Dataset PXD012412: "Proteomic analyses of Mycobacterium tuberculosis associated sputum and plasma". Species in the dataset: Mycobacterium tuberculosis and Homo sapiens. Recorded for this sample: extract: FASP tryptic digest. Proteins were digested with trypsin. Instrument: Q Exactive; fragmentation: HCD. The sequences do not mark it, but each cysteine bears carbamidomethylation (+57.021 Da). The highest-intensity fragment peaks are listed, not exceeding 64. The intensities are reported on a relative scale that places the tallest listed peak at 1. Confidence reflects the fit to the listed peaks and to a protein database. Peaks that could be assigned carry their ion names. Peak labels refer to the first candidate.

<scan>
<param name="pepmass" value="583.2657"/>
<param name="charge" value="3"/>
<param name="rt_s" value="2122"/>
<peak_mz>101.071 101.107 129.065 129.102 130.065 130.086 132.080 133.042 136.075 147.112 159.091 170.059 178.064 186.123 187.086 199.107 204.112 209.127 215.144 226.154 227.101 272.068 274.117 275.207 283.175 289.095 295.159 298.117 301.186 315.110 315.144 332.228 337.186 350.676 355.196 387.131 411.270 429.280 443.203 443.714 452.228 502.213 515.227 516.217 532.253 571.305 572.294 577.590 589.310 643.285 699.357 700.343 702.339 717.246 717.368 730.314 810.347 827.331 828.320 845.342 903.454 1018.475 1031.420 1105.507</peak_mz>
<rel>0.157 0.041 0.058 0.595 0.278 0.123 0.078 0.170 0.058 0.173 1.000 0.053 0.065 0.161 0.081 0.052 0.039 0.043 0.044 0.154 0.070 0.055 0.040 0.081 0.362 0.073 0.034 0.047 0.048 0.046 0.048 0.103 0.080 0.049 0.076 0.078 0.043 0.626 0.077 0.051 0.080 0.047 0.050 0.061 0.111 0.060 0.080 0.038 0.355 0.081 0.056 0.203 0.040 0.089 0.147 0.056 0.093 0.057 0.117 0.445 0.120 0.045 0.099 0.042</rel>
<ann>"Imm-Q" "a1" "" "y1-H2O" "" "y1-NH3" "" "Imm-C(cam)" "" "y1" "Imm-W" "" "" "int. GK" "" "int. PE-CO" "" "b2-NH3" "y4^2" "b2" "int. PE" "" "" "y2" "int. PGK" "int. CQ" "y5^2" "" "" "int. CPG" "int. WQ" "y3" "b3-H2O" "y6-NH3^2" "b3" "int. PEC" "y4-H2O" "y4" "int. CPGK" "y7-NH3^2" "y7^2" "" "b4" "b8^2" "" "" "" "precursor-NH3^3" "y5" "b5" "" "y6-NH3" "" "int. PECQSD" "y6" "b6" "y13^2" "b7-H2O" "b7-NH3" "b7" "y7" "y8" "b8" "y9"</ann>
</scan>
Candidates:
#1 KPECQSDWQCPGKK (99%)
Backbone bonds with an ion: 13 of 13
Source protein: Antileukoproteinase (SLPI, P03973)
Residues: 48-61
Organism: Homo sapiens
Neutral mass: 1746.775 Da
Residues whose order the peaks leave open: none